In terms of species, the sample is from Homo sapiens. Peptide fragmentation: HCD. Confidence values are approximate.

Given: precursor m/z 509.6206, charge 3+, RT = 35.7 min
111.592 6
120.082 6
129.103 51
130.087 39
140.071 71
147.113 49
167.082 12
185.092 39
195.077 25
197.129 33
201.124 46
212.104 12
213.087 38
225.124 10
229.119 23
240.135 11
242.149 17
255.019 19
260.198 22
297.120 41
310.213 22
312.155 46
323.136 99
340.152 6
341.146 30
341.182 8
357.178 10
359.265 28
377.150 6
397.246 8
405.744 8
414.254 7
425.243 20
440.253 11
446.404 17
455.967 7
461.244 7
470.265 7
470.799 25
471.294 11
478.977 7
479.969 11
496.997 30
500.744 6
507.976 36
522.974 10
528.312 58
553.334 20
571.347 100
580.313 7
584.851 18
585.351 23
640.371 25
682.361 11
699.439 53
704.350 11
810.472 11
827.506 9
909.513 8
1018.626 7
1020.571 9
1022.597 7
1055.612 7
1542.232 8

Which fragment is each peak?
147.113 y1 | 260.198 y2 | 359.265 y3 | 571.347 y5 | 699.439 y6 | 827.506 y7 | 414.254 y7^2+ | 470.799 y8^2+ | 1055.612 y9 | 528.312 y9^2+ | 584.851 y10^2+ | 129.103 y1-H2O | 130.087 y1-NH3 | 553.334 y5-H2O | 810.472 y7-NH3 | 405.744 y7-NH3^2+ | 640.371 y11-NH3^2+ | 213.087 b2-H2O | 341.146 b3-H2O | 682.361 b12-NH3^2+ | 312.155 int PDV | 341.182 int KPD | 357.178 int QLD | 425.243 int PDVI | 440.253 int KPDV | 470.265 int QLDL | 585.351 y10^2+ 13C

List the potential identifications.
ETQLDLQKPDVIK
Est. probability: 0.99

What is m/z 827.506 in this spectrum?
m/z 827.506, ion y7, the last 7 residues (QKPDVIK), charge 1+.

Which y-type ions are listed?
y1, y2, y3, y5, y6, y7, y8, y9 and y10.

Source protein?
Centrosomal protein of 85 kDa (CEP85, Q6P2H3), residues 715 to 727.